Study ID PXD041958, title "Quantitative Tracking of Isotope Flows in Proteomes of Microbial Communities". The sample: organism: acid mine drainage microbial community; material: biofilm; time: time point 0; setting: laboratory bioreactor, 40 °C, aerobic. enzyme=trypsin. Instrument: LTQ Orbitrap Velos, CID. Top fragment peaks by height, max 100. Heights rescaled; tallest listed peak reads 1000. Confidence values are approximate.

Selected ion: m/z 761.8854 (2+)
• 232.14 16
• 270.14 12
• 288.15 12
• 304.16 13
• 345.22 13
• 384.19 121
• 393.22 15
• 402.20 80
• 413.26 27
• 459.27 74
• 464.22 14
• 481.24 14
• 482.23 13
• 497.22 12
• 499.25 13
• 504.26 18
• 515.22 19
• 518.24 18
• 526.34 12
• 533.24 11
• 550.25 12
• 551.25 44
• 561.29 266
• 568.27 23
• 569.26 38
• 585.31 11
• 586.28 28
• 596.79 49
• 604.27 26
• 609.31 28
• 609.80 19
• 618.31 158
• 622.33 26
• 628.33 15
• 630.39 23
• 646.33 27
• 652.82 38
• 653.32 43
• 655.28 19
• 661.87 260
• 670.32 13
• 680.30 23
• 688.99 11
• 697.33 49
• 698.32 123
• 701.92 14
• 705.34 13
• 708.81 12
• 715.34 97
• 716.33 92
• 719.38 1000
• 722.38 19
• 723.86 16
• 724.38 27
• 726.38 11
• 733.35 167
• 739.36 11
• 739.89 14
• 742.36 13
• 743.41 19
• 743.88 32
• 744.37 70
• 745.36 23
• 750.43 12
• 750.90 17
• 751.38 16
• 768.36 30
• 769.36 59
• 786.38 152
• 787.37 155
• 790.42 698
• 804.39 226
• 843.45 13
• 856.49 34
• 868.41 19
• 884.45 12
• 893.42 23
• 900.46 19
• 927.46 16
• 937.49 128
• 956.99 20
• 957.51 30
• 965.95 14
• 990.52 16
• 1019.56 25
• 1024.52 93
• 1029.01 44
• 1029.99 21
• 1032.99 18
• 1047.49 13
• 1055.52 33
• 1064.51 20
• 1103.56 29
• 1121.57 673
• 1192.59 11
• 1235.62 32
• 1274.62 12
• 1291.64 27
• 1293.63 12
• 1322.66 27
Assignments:
232.14 → y2+
345.22 → y3+
459.27 → y5+
622.33 → y6+
719.38 → y7+
790.42 → y8+
937.49 → y9+
1024.52 → y10+
1121.57 → y11+
561.29 → y11++
1235.62 → y12+
618.31 → y12++
1322.66 → y13+
288.15 → b3+
402.20 → b4+
499.25 → b5+
586.28 → b6+
733.35 → b7+
804.39 → b8+
1064.51 → b10+
1291.64 → b13+
1103.56 → y11-H2O+
609.31 → y12-H2O++
609.80 → y12-NH3++
652.82 → y13-H2O++
653.32 → y13-NH3++
270.14 → b3-H2O+
384.19 → b4-H2O+
481.24 → b5-H2O+
482.23 → b5-NH3+
568.27 → b6-H2O+
569.26 → b6-NH3+
715.34 → b7-H2O+
716.33 → b7-NH3+
786.38 → b8-H2O+
787.37 → b8-NH3+
1047.49 → b10-NH3+
Assignment: SLSNPSFAPYGGLGR (0.99)
PTMs: none
Formula: C68H103N19O21
Monoisotopic mass: 1521.7576 Da
Share of listed intensity explained: 73%
Bonds covered: 11 of 14
Neutral mass: 1521.756 Da
Order taken from the database: S1-L2, G14-R15